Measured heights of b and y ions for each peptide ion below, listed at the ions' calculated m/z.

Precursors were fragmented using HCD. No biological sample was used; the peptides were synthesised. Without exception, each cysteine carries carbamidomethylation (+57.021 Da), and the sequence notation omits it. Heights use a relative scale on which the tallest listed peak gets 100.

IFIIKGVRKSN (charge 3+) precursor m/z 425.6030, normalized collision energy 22
261.1598; 22% = b2
330.6930; 1% = y6++
374.2438; 2% = b3
394.7405; 8% = y7++
451.2825; 20% = y8++
507.8246; 100% = y9++
581.3588; 59% = y10++
660.3787; 2% = y6
788.4737; 2% = y7

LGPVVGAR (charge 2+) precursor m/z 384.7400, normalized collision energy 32
171.1128; 6% = b2
175.1190; 22% = y1
246.1561; 2% = y2
268.1656; 2% = b3
299.6872; 19% = y6++
303.1775; 31% = y3
328.1979; 2% = y7++
402.2459; 100% = y4
501.3144; 54% = y5
598.3671; 24% = y6
655.3886; 44% = y7

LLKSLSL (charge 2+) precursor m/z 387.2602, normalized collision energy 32
132.1019; 77% = y1
219.1339; 65% = y2
227.1754; 15% = b2
332.2180; 4% = y3
419.2500; 3% = y4
442.3024; 21% = b4
547.3450; 100% = y5
642.4185; 17% = b6
660.4291; 46% = y6